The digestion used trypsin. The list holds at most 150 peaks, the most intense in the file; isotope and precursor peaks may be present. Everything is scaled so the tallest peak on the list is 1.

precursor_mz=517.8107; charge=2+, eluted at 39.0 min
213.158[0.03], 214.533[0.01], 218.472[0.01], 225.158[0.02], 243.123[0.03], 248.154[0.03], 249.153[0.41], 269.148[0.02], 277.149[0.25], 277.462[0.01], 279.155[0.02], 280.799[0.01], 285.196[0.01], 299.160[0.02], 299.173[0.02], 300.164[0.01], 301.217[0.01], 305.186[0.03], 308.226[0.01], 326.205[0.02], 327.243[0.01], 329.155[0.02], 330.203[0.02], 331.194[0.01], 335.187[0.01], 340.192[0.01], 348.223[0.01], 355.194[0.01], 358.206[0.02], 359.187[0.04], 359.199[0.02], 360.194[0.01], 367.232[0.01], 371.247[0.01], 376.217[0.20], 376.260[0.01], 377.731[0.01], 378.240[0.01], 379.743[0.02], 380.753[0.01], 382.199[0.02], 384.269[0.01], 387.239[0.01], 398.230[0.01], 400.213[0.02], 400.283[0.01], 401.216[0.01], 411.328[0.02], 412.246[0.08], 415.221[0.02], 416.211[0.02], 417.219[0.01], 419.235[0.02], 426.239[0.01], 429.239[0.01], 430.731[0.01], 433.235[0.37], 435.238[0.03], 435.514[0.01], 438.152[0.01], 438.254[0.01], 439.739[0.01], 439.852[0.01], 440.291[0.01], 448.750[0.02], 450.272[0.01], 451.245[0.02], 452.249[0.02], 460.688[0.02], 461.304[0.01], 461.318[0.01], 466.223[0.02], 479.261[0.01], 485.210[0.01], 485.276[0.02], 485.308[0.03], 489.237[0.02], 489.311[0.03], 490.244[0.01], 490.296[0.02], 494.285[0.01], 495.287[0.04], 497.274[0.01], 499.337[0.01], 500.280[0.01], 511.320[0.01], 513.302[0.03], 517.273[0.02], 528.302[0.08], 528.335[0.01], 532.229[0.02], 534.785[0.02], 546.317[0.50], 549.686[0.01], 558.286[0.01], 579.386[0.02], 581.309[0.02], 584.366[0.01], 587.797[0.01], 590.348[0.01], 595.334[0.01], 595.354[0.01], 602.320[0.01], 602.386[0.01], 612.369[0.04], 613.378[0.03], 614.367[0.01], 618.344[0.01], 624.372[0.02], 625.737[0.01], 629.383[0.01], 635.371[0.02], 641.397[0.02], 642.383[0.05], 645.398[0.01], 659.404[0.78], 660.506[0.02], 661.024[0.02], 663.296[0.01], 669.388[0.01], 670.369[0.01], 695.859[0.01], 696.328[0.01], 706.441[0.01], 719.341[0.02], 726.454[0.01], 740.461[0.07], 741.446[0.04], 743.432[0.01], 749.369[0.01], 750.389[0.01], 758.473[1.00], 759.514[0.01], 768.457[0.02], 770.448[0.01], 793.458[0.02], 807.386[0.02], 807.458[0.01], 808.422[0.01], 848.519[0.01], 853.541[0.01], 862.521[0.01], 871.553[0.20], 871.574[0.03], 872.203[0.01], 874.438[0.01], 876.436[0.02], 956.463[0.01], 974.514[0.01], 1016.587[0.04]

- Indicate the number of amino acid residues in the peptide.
  Number of residues: 9.

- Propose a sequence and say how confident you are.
  YLVLIGQTK - 0.99

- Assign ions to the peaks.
  248.154 = y2 | 433.235 = y4 | 546.317 = y5 | 330.203 = y6++ | 758.473 = y7 | 379.743 = y7++ | 871.553 = y8 | 277.149 = b2 | 376.217 = b3 | 489.311 = b4 | 602.386 = b5 | 659.404 = b6 | 359.187 = y3-NH3 | 415.221 = y4-H2O | 416.211 = y4-NH3 | 528.302 = y5-H2O | 642.383 = y6-NH3 | 740.461 = y7-H2O | 741.446 = y7-NH3 | 853.541 = y8-H2O | 358.206 = b3-H2O | 584.366 = b5-H2O | 641.397 = b6-H2O | 770.448 = b7-NH3 | 249.153 = a2 | 348.223 = a3 | 461.304 = a4 | 213.158 = int. LV | 400.213 = int. IGQT | 401.216 = int. IGQT isotope